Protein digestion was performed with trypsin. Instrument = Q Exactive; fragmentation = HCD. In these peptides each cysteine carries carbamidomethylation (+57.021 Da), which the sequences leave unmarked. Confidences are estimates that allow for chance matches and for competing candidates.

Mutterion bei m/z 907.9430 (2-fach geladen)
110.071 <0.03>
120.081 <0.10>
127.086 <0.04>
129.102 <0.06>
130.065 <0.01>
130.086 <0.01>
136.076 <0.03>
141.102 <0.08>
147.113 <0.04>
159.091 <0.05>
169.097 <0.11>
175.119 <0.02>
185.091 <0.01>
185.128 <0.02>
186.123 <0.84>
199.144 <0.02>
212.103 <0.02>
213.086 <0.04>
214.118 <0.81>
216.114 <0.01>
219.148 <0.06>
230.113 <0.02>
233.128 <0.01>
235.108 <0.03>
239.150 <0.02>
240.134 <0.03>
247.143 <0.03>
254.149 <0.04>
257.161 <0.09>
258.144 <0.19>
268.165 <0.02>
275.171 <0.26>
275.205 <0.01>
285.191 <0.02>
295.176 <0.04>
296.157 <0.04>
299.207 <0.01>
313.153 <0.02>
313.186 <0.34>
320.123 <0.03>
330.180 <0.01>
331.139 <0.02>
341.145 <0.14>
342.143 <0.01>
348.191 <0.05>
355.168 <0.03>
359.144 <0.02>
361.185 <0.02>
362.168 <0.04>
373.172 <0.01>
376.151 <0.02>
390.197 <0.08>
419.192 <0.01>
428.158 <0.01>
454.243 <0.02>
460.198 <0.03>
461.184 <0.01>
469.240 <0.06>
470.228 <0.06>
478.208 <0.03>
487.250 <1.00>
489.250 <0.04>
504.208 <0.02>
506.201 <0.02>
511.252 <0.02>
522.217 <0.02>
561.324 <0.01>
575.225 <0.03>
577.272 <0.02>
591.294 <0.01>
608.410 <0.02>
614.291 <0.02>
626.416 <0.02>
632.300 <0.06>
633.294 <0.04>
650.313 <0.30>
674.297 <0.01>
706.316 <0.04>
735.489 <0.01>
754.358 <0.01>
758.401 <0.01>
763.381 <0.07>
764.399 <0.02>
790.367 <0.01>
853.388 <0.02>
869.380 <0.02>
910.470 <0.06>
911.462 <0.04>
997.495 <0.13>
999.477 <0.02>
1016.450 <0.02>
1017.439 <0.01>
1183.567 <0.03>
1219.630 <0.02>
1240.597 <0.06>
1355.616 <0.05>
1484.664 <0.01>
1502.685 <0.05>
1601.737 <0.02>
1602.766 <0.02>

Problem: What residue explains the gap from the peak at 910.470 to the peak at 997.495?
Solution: The residue matching the gap of 87.025 is serine (S), residue mass 87.032.

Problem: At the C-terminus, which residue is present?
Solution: K (lysine).

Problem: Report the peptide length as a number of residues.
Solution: Residue count: 15.

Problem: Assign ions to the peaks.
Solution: y1 +K 147.113, y2 +Q 275.171, y3 +D 390.197, y4 +P 487.250, y5 +Y 650.313, y7 +FL 910.470, y8 +S 997.495, y9 +W 1183.567, y10 +G 1240.597, y11 +D 1355.616, y12 +F 1502.685, b2 +NV 214.118, b3 +V 313.186, b6 +FDG 632.300, y1-H2O 129.102, y1-NH3 130.086, y2-H2O 257.161, y2-NH3 258.144, y3-NH3 373.172, y4-H2O 469.240, y4-NH3 470.228, b3-H2O 295.176, b3-NH3 296.157, b6-H2O 614.291, a2 186.123, a3 285.191, int(PD-CO) 185.091, int(VV) 199.144, int(PD) 213.086, int(VF-CO) 219.148, int(SF) 235.108, int(VF) 247.143, int(FDG) 320.123, int(SFL-H2O) 330.180, int(GWS) 331.139, int(PDQ) 341.145, int(SFL) 348.191, int(VFD) 362.168, int(YPD) 376.151, int(VFDG) 419.192, int(GWSF) 478.208, int(YPDQ) 504.208, int(FDGW) 506.201, int(SFLY) 511.252, immonium F 120.081, immonium Y 136.076, immonium W 159.091

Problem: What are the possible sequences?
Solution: NVVFDGWSFLYPDQK, probability 0.99

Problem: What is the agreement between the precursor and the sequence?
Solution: The computed m/z is 907.9410; the error is therefore +2.2 ppm.